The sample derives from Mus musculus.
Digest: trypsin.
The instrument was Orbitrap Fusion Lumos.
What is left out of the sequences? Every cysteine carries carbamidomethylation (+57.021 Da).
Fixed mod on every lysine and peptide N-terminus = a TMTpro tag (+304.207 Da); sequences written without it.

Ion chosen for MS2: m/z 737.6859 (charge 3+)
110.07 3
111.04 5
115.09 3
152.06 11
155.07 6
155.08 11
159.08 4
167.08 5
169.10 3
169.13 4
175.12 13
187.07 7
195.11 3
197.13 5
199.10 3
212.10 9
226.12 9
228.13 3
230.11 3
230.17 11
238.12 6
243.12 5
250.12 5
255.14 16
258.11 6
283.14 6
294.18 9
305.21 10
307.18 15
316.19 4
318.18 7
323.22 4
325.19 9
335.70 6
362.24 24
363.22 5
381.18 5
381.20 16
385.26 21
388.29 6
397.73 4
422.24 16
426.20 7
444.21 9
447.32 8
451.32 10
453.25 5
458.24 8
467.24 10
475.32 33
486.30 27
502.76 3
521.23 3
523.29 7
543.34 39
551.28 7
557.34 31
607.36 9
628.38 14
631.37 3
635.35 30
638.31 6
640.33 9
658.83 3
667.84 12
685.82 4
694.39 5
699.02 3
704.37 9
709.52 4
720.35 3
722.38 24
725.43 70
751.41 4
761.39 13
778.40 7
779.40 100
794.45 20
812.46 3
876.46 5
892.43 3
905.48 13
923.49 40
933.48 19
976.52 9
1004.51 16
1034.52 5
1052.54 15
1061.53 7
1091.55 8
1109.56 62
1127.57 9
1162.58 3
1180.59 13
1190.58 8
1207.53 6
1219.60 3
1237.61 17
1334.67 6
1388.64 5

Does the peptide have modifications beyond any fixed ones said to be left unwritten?
Yes. Mods: phosphorylation on S12.

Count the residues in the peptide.
A total of 19 residues.

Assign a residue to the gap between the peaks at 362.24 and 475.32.
Subtraction gives 113.08, which matches the residue mass of leucine or isoleucine (L/I) (113.08).

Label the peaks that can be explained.
175.12: y1 +R; 385.26: y3 +LP; 486.30: y4 +T; 557.34: y5 +A; 628.38: y6 +A; 725.43: y7 +P; 363.22: y7++; 892.43: y8 +S(ph); 1207.53: y11 +GEE; 362.24: b1 +G; 475.32: b2 +L; 635.35: b3 +C; 722.38: b4 +S; 779.40: b5 +G; 876.46: b6 +P; 933.48: b7 +G; 1004.51: b8 +A; 1061.53: b9 +G; 1190.58: b10 +E; 255.14: y2-NH3; 794.45: y8-H3PO4; 397.73: y8-H3PO4++; 923.49: y9-H3PO4; 1052.54: y10-H3PO4; 1109.56: y11-H3PO4; 1180.59: y12-H3PO4; 1237.61: y13-H3PO4; 1334.67: y14-H3PO4; 667.84: y14-H3PO4++; 704.37: b4-H2O; 761.39: b5-H2O; 1388.64: b12-H3PO4; 447.32: a2; 607.36: a3; 694.39: a4; 751.41: a5; 905.48: a7; 976.52: a8; 1162.58: a10; 155.08: int(GP); 159.08: int(GE-CO); 169.10: int(PA); 187.07: int(GE); 212.10: int(GPG); 226.12: int(PGA); 258.11: int(AGE); 283.14: int(GPGA); 305.21: whole tag

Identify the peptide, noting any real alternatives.
GLCSGPGAGEES(ph)PAATLPR - near certain

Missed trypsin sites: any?
The peptide contains none.

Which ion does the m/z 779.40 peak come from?
At m/z 779.40 the ion is b5, which denotes the first 5 residues (GLCSG), charge 1+.